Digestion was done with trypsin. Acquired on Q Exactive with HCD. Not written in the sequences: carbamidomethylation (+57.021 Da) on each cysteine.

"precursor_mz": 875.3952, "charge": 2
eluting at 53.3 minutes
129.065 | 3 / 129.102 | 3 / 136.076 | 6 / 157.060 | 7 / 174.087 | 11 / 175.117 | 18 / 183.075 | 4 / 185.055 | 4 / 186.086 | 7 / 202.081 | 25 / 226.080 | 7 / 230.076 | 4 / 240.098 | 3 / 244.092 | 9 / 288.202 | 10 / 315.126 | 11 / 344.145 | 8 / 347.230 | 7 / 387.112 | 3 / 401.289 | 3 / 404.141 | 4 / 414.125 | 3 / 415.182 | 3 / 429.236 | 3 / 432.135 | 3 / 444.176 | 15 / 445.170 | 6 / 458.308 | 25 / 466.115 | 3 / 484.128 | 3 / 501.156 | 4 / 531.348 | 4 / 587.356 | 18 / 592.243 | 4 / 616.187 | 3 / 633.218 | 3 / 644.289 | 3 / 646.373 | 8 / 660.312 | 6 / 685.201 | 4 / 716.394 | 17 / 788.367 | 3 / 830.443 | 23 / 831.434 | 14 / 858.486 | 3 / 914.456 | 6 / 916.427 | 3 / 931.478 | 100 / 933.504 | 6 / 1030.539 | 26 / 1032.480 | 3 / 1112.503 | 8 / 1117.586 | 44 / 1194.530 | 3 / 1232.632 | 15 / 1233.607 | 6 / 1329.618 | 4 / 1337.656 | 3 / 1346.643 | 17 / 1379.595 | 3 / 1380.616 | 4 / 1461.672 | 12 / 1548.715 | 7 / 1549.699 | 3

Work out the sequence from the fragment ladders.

Precursor m/z 875.3952, charge 2+, neutral mass 1748.776 Da.

y series, read from the C-terminus, beginning at water plus a proton (19.018):
y1 175.117: +156.099 = R
y2 288.202: +113.085 = L/I
y3 401.289: +113.087 = L/I
y4 458.308: +57.019 = G
y5 587.356: +129.048 = E
y6 716.394: +129.038 = E
y7 830.443: +114.049 = N
y8 931.478: +101.035 = T
y9 1030.539: +99.061 = V
y10 1117.586: +87.047 = S
y11 1232.632: +115.046 = D
y 1548.715: +316.083 = an unread stretch
Last y ion to whole peptide (MH+): 201.07 = maybe N + S; order not shown

From the N-terminus, the b series, with one proton (1.007) as its origin:
b2 202.081: +201.074 = maybe N + S; order not shown
b4 404.141: +202.060 = maybe A + M, or D + S; order not shown
b6 633.218: +229.077 = maybe D + N; order not shown

Between the cleavages of b 404.141 and y 1232.632, by the precursor mass: 114.02 = N

These singly charged ions give only part of the sequence: {201.074}{202.060}NDSVTNEEGLLR. Any L could be I.

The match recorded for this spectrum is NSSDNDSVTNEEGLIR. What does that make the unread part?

Gap 201.074 -> NS (201.075)
Gap 202.060 -> SD (202.059)
Whole peptide: calculated 1748.781 Da, measured 1748.776.

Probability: 99%
Interpreted peaks:
ion	m/z
y8	931.478
y10	1117.586
y9	1030.539
y4	458.308
b2	202.081
y7	830.443
y5	587.356
y1	175.117
y12	1346.643
y6	716.394
y11	1232.632
y13	1461.672
a2	174.087
y2	288.202
int NE	244.092
int NE-H2O	226.080
y14	1548.715
y8-NH3	914.456
b2-NH3	185.055
y12-NH3	1329.618
b5-NH3	501.156
b4	404.141
int DN	230.076
y3	401.289
b6	633.218
b6-NH3	616.187
int SDND	432.135
b4-NH3	387.112